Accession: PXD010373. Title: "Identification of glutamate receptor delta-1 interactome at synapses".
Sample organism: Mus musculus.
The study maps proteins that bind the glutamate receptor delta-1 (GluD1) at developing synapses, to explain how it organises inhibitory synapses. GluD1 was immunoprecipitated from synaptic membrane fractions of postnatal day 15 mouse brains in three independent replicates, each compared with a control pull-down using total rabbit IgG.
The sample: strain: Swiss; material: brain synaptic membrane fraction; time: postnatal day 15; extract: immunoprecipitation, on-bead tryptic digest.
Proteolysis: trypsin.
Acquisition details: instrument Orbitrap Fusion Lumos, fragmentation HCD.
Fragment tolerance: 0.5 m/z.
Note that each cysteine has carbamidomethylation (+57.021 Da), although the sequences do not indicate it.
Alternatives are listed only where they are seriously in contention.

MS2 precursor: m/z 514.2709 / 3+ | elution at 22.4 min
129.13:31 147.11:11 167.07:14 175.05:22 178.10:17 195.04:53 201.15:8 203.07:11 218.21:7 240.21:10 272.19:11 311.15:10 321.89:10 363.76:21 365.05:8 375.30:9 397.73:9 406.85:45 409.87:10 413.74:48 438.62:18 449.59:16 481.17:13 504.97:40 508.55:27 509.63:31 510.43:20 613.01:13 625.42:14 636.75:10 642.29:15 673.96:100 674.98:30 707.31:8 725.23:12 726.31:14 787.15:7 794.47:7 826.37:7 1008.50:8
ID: GHPAAVPGPDVPRDR (probable)
Modified residues: none
Explained intensity: 41%
Bonds covered: 5 of 14
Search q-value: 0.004
From protein: Melanoma-associated antigen E1 (Magee1, Q6PCZ4)
Position in protein: 25-39
Species: Mus musculus
Precursor neutral mass: 1539.791 Da
Order not fixed by the main ion series: G1-H2, A4-V6, P7-D10, V11-D14
Marked peaks:
167.07 a_2
175.05 y_1
195.04 b_2
272.19 y_4(2+) or y_2-H2O
321.89 y_5(2+)
504.97 y_9(2+)
508.55 parent-H2O(3+)
625.42 y_12(2+)
642.29 y_5
673.96 y_13(2+)
1008.50 y_9